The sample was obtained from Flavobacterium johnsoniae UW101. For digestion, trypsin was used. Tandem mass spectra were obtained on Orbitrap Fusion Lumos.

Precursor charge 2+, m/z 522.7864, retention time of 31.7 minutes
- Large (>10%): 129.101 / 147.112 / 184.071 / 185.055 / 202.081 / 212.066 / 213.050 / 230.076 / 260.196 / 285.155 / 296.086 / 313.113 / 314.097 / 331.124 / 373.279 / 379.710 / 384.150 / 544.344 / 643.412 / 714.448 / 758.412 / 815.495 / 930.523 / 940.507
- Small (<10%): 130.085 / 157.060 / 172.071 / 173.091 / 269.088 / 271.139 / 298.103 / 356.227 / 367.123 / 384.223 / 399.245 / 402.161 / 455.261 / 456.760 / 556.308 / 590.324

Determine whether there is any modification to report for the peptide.
None to report.

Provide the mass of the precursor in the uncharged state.
From (m/z − 1.00728) × 2 we get 1043.558 Da.

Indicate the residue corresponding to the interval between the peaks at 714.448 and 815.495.
The two peaks differ by 101.047; this matches threonine (T), residue mass 101.048.

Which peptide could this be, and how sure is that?
  NDTAVGNILK	firm, 99%

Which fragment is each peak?
y1-H2O+ (129.101) | y1-NH3+ (130.085) | y1+ (147.112) | GN internal (172.071) | TA internal (173.091) | a2+ (202.081) | b2-H2O+ (212.066) | b2-NH3+ (213.050) | b2+ (230.076) | y2+ (260.196) | VGN internal (271.139) | GNI internal (285.155) | b3-H2O+ (313.113) | b3-NH3+ (314.097) | b3+ (331.124) | y3+ (373.279) | b4-H2O+ (384.150) | VGNI internal (384.223) | y8-H2O++ (399.245) | b4+ (402.161) | y9-H2O++ (456.760) | y5+ (544.344) | y6+ (643.412) | y7+ (714.448) | y8+ (815.495) | y9+ (930.523)

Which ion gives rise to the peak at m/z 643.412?
m/z 643.412 is labelled y6+, which refers to the last 6 residues (VGNILK), charge 1+.

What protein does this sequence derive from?
MotA/TolQ/ExbB proton channel (Fjoh_0460, A5FMS7), residues 96 to 105.

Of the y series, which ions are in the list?
y1, y2, y3, y5, y6, y7, y8 and y9.

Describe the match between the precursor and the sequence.
A theoretical m/z of 522.7878 puts the error at -2.8 ppm.